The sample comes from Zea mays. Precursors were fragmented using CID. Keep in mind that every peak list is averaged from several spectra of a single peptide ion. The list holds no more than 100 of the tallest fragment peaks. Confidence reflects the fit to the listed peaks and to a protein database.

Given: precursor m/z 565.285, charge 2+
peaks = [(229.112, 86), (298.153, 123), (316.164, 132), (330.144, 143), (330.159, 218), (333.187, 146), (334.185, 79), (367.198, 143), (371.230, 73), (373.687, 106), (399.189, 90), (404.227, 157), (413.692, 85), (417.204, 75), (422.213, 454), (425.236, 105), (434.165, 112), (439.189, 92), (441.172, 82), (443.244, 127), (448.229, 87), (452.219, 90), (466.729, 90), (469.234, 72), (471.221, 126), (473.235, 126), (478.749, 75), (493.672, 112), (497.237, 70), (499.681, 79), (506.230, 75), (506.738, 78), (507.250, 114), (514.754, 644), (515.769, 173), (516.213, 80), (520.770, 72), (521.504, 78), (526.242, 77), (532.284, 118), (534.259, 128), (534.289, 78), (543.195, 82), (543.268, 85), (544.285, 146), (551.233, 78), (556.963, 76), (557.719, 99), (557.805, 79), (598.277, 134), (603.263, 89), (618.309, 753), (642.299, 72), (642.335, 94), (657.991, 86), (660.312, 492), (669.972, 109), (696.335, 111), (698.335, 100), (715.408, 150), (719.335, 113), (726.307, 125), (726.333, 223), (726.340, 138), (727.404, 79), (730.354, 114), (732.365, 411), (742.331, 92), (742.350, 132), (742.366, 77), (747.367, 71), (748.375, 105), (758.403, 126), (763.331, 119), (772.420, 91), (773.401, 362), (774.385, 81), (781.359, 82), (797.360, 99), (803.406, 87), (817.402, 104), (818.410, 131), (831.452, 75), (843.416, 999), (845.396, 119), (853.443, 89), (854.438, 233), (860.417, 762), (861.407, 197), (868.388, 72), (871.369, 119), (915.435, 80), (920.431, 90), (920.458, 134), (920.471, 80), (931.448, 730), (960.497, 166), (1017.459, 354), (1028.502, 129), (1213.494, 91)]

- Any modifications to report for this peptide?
  Nope.

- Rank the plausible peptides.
  TPAQAEQAWK
Estimated confidence: confident, 99%

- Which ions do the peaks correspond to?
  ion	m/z
y2-NH3	316.164
y2	333.187
y3	404.227
b5-NH3	452.219
b5	469.234
internal-PAQAE	497.237
y9-NH3++	506.230
y9-NH3++ isotope	506.738
y9++	514.754
y4	532.284
b6	598.277
a7	698.335
b7	726.340
y6	732.365
b8	797.360
y7	860.417
y7 isotope	861.407
y8	931.448
y9	1028.502